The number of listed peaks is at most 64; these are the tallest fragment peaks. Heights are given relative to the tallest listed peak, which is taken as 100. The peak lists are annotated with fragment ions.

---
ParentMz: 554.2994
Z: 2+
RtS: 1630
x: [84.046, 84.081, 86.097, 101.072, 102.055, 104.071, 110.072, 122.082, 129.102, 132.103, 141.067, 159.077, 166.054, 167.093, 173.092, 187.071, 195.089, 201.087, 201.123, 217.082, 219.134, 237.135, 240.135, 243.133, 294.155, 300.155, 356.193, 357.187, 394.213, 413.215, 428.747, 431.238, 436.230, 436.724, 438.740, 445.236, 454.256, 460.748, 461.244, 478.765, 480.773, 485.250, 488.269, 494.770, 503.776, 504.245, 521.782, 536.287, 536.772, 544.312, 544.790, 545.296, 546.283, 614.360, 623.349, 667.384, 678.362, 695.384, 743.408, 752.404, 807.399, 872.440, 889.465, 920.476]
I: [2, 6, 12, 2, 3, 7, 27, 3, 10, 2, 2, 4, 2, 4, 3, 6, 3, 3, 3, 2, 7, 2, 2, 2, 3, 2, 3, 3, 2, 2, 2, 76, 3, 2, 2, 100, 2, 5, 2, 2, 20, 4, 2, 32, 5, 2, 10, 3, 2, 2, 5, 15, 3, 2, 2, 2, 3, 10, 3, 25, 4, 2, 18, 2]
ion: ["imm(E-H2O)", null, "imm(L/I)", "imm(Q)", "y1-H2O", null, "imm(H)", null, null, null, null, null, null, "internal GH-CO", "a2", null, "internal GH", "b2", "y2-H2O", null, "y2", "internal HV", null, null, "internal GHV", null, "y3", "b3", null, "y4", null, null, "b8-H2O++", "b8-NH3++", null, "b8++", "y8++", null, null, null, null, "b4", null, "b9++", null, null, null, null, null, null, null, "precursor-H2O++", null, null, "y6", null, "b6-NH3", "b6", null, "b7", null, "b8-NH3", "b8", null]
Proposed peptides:
#1 AERQPLGHVT 99%
Modifications: none; Chemical formula: C47H78N16O15; Theoretical neutral mass: 1106.5833 Da; Error: +0.9 ppm; Bond coverage: 7 of 9; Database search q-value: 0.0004; Residues the ladder does not order: A1-E2, P5-L6

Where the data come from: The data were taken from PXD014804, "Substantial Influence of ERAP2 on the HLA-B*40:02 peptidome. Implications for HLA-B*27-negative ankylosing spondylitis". Organism: Homo sapiens. Experimental condition: strain: HMy2.C1R transfected with HLA-B*40:02; material: B lymphoblastoid cells; extract: HLA class I-bound peptides (W6/32 immunoaffinity, acid elution). Was there a digestion step? No, the peptides were measured without protease treatment. These are HCD spectra acquired on Q Exactive.